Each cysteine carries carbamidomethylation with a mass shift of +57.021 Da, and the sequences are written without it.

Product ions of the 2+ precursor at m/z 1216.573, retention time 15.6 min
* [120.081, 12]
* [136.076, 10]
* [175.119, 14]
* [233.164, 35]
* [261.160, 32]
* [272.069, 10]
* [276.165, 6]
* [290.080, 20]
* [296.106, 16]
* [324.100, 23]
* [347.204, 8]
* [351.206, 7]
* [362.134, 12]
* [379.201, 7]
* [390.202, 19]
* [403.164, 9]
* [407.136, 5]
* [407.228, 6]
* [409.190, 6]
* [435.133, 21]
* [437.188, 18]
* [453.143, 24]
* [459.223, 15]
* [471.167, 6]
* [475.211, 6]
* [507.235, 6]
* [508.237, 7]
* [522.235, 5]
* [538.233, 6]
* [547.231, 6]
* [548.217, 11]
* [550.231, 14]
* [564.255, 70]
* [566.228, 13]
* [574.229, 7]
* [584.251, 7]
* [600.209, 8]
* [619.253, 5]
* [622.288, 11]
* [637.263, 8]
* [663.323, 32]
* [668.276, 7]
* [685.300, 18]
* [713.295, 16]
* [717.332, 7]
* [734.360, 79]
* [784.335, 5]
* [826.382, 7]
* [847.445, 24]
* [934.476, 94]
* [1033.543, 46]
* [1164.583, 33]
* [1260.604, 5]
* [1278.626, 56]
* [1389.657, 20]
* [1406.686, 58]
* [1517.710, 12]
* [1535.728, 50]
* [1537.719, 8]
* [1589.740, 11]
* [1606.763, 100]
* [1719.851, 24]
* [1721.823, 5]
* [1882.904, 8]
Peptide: FIECYIAEQNMVSIAVGCATR
Certainty: near certain, 99%
Lower-ranked matches: none close
Modifications: only the fixed ones | Molecular formula: C104H166N28O33S3 | Calculated monoisotopic mass: 2431.1334 Da | Share of listed intensity explained: 87% | Precursor neutral mass: 2431.131 Da | Order taken from the database: F1-I2
Ion assignments: 175.119 y1 | 276.165 y2 | 347.204 y3 | 507.235 y4 | 564.255 y5 | 663.323 y6 | 734.360 y7 | 847.445 y8 | 934.476 y9 | 1033.543 y10 | 1164.583 y11 | 1278.626 y12 | 1406.686 y13 | 1535.728 y14 | 1606.763 y15 | 1719.851 y16 | 1882.904 y17 | 261.160 b2 | 390.202 b3 | 550.231 b4 | 713.295 b5 | 826.382 b6 | 547.231 y5-17 | 717.332 y7-17 | 1389.657 y13-17 | 1517.710 y14-18 | 1589.740 y15-17 | 233.164 a2 | 522.235 a4 | 685.300 a5 | 272.069 internal-EC-18 | 290.080 internal-EC | 296.106 internal-CY-28 | 324.100 internal-CY | 403.164 internal-IEC | 435.133 internal-ECY-18 | 437.188 internal-CYI | 453.143 internal-ECY | 566.228 internal-IECY | 120.081 imm F | 136.076 imm Y

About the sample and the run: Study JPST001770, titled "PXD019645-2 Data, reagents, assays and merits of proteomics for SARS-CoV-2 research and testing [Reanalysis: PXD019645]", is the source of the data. The enzyme used for digestion was trypsin. Instrument: Orbitrap Fusion Lumos.